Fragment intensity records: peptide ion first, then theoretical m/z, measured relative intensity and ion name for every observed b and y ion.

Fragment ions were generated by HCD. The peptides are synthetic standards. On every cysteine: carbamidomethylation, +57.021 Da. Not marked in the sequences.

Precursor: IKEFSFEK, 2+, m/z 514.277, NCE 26
(147.11, 5) [y1]
(242.19, 17) [b2]
(276.16, 2) [y2]
(371.23, 7) [b3]
(423.22, 2) [y3]
(457.73, 50) [y7^2+]
(510.26, 6) [y4]
(657.32, 18) [y5]
(752.40, 1) [b6]
(786.37, 100) [y6]
(881.44, 4) [b7]
(914.46, 18) [y7]

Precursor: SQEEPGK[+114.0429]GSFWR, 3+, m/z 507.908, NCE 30
(175.12, 5) [y1]
(216.10, 25) [b2]
(345.14, 7) [b3]
(361.20, 6) [y2]
(447.73, 5) [y6^2+]
(464.21, 1) [b8^2+]
(474.18, 6) [b4]
(476.24, 3) [y7^2+]
(508.27, 11) [y3]
(524.77, 100) [y8^2+]
(589.29, 1) [y9^2+]
(595.30, 9) [y4]
(628.26, 2) [b6]
(652.32, 57) [y5]
(653.81, 2) [y10^2+]
(894.46, 3) [y6]
(951.48, 5) [y7]
(1048.53, 8) [y8]

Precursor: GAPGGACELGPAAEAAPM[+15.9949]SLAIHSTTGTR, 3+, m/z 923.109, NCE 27
(175.12, 5) [y1]
(283.14, 14) [b4]
(340.16, 9) [b5]
(380.19, 9) [y7^2+]
(411.20, 14) [b6]
(535.28, 9) [y5]
(571.23, 9) [b7]
(622.32, 23) [y6]
(694.35, 100) [y13^2+]
(700.27, 9) [b8]
(729.87, 18) [y14^2+]
(759.37, 41) [y7]
(765.39, 14) [y15^2+]
(813.36, 27) [b9]
(829.91, 14) [y16^2+]
(865.43, 9) [y17^2+]
(870.38, 18) [b10]
(872.46, 18) [y8]
(943.50, 27) [y9]
(949.48, 55) [y19^2+]
(977.99, 86) [y20^2+]
(1034.53, 32) [y21^2+]
(1056.58, 9) [y10]
(1099.05, 14) [y22^2+]
(1143.61, 9) [y11]
(1179.06, 23) [y23^2+]
(1214.58, 9) [y24^2+]
(1243.09, 5) [y25^2+]
(1271.60, 9) [y26^2+]
(1380.62, 14) [b16]
(1387.70, 36) [y13]
(1458.74, 5) [y14]

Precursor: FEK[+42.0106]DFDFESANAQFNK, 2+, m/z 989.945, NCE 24
(147.11, 11) [y1]
(261.16, 33) [y2]
(277.12, 20) [b2]
(408.22, 55) [y3]
(447.22, 86) [b3]
(536.28, 37) [y4]
(562.25, 53) [b4]
(607.32, 35) [y5]
(709.32, 29) [b5]
(721.36, 48) [y6]
(792.40, 34) [y7]
(824.35, 47) [b6]
(851.89, 71) [y14^2+]
(879.43, 100) [y8]
(916.41, 8) [y15^2+]
(916.89, 2) [b15^2+]
(971.41, 22) [b7]
(1008.47, 79) [y9]
(1100.46, 23) [b8]
(1155.54, 78) [y10]
(1187.49, 7) [b9]
(1258.53, 8) [b10]
(1270.57, 94) [y11]
(1372.57, 6) [b11]
(1417.64, 61) [y12]
(1443.61, 13) [b12]
(1532.67, 71) [y13]
(1571.66, 6) [b13]
(1702.77, 13) [y14]
(1718.73, 2) [b14]

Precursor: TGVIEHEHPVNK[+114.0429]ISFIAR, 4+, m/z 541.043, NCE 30
(159.08, 13) [b2]
(175.12, 8) [y1]
(246.16, 8) [y2]
(253.66, 1) [y4^2+]
(258.14, 12) [b3]
(359.24, 18) [y3]
(371.23, 2) [b4]
(452.22, 5) [b8^2+]
(474.78, 2) [y7^2+]
(485.92, 2) [b12^3+]
(500.27, 2) [b5]
(506.31, 26) [y4]
(531.81, 4) [y8^2+]
(550.28, 4) [b10^2+]
(554.63, 4) [y13^3+]
(593.34, 100) [y5]
(597.65, 9) [y14^3+]
(607.30, 6) [b11^2+]
(629.87, 7) [y10^2+]
(635.34, 15) [y15^3+]
(637.33, 4) [b6]
(668.37, 9) [y16^3+]
(687.37, 11) [y17^3+]
(706.42, 14) [y6]
(728.37, 10) [b12^2+]
(762.92, 3) [y12^2+]
(766.37, 3) [b7]
(784.91, 2) [b13^2+]
(831.45, 6) [y13^2+]
(895.97, 5) [y14^2+]
(903.43, 9) [b8]
(948.56, 2) [y7]
(952.51, 3) [y15^2+]
(1062.61, 4) [y8]
(1258.73, 1) [y10]

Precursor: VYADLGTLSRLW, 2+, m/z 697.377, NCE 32
(205.10, 11) [y1]
(263.14, 38) [b2]
(318.18, 4) [y2]
(334.18, 6) [b3]
(449.20, 14) [b4]
(474.28, 5) [y3]
(561.31, 20) [y4]
(674.40, 18) [y5]
(775.45, 22) [y6]
(832.47, 100) [y7]
(945.55, 41) [y8]
(1060.58, 33) [y9]
(1076.57, 5) [b10]
(1131.62, 53) [y10]
(1294.68, 7) [y11]

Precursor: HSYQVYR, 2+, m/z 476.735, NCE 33
(175.12, 35) [y1]
(225.10, 29) [b2]
(338.18, 4) [y2]
(437.25, 5) [y3]
(516.22, 7) [b4]
(565.31, 9) [y4]
(728.37, 49) [y5]
(815.40, 100) [y6]

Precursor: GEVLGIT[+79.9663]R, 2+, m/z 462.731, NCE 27
(175.12, 12) [y1]
(187.07, 78) [b2]
(286.14, 70) [b3]
(320.16, 8) [y5^2+]
(356.13, 2) [y2]
(369.70, 8) [y6^2+]
(399.22, 5) [b4]
(456.25, 2) [b5]
(469.22, 2) [y3]
(526.24, 100) [y4]
(569.33, 5) [b6]
(639.32, 83) [y5]
(738.39, 32) [y6]